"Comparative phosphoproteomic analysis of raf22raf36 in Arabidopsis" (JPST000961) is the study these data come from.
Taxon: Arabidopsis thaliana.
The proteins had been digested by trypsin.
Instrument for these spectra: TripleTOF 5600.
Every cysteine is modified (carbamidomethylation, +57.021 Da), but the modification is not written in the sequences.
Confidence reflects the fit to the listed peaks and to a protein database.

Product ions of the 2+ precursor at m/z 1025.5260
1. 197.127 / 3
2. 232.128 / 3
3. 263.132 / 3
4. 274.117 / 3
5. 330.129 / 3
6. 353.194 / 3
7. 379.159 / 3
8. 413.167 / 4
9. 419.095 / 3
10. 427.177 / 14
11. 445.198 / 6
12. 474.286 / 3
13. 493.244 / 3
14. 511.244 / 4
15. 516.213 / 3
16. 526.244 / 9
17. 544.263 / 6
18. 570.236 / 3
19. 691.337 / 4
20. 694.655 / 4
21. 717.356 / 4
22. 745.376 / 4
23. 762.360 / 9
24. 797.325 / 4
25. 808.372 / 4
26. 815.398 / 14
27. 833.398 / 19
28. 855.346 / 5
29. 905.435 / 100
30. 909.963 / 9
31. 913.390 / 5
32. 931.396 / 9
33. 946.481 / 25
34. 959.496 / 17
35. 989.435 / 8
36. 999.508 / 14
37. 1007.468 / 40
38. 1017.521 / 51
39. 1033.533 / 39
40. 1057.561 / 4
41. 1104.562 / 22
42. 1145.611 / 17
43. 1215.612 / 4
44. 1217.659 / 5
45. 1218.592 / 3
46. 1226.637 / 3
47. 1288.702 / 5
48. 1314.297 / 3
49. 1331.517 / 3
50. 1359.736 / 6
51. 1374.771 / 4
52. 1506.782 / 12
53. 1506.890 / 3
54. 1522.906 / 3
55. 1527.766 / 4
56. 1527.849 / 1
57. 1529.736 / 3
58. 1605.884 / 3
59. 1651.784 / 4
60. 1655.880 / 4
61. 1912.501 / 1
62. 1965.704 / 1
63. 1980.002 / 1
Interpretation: DDITVFAALAKPPTSQYVN
Estimated confidence: 0.99
PTMs: none
Monoisotopic mass: 2049.0419 Da
Cleavages seen: 13 of 18
Precursor neutral mass: 2049.037 Da
Matched peaks:
y2: 232.128
internal-SQY: 379.159
b4-H2O: 427.177
b4: 445.198
internal-PPTSQ: 511.244
b5-H2O: 526.244
b5: 544.263
b6: 691.337
y14-NH3++: 745.376
b7: 762.360
y7: 808.372
b8-H2O: 815.398
b8: 833.398
y8: 905.435
b17++: 909.963
b9: 946.481
b18++: 959.496
b10-H2O: 999.508
b10: 1017.521
y9: 1033.533
y10: 1104.562
b11: 1145.611
y11: 1217.659
y12: 1288.702
y13: 1359.736
y14: 1506.782
b15: 1527.766
y15: 1605.884
b16: 1655.880